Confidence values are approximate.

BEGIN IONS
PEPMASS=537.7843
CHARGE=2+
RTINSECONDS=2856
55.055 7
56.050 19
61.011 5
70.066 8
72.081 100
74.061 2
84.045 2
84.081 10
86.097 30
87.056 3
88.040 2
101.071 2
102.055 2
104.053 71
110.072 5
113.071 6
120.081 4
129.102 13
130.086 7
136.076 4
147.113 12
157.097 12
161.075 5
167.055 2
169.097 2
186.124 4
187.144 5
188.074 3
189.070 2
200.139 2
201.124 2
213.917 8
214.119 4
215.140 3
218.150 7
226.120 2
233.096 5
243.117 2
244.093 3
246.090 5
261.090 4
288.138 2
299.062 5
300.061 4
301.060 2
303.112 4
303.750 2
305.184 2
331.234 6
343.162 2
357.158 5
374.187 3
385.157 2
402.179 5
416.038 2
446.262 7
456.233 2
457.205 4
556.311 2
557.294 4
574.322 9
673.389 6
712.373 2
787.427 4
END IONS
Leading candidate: VGMNVQDLAK
Confidence: 99%
Molecular formula: C45H79N13O15S | Intensity explained: 74% | Bond coverage: 8 of 9 | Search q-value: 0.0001 | Protein match: Translation initiation factor IF-2 (infB, A0ABM9MM95) | Location: 244-253
Identified fragments: 72.081 (Imm-V) | 84.045 (Imm-Q-NH3) | 84.081 (Imm-K-NH3) | 86.097 (Imm-L/I) | 87.056 (Imm-N) | 88.040 (Imm-D) | 101.071 (Imm-Q) | 104.053 (Imm-M) | 129.102 (a2) | 130.086 (y1-NH3) | 147.113 (y1) | 157.097 (b2) | 161.075 (internal GM-CO) | 186.124 (internal NV-CO) | 189.070 (internal GM) | 200.139 (y2-H2O) | 201.124 (y2-NH3) | 214.119 (internal NV) | 218.150 (y2) | 244.093 (internal QD) | 246.090 (internal MN) | 288.138 (b3) | 303.112 (internal GMN) | 331.234 (y3) | 343.162 (internal VQD) | 374.187 (a4) | 385.157 (b4-NH3) | 402.179 (b4) | 446.262 (y4) | 457.205 (internal NVQD) | 556.311 (y5-H2O) | 557.294 (y5-NH3) | 574.322 (y5) | 673.389 (y6) | 787.427 (y7)

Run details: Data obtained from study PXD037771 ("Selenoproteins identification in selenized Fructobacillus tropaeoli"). The specimen is from Fructobacillus tropaeoli. The sample: strain: CRL 2034; material: cell-free extract; medium: MRSf; time: 24 h growth; extract: size-exclusion chromatography selenium peak fraction, trypsin digest. Proteins were digested with trypsin. The peptide ions were fragmented by HCD; the mass spectrometer was Q Exactive HF.